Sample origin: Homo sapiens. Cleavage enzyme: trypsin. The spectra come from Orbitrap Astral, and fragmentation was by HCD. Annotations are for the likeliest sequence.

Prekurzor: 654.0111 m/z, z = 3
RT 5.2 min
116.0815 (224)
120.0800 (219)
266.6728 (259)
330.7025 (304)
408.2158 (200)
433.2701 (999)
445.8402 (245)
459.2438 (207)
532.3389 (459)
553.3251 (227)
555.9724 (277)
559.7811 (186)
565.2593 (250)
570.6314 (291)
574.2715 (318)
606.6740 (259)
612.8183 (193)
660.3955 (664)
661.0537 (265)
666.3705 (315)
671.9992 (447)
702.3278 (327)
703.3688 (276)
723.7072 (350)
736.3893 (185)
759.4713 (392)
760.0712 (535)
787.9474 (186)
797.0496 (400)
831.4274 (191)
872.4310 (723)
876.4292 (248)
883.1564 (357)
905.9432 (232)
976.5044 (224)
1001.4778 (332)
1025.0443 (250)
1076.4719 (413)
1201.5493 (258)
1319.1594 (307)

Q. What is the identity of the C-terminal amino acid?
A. R (arginine).

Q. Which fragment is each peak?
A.
120.0800 imm F
433.2701 b1
459.2438 y3
532.3389 b2
574.2715 y4
660.3955 b3
702.3278 y5
759.4713 b4
872.4310 y7
1001.4778 y8
1201.5493 y10

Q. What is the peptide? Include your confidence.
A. (+304.21)-QVQVAEEGLQDFHR [near certain, 99%]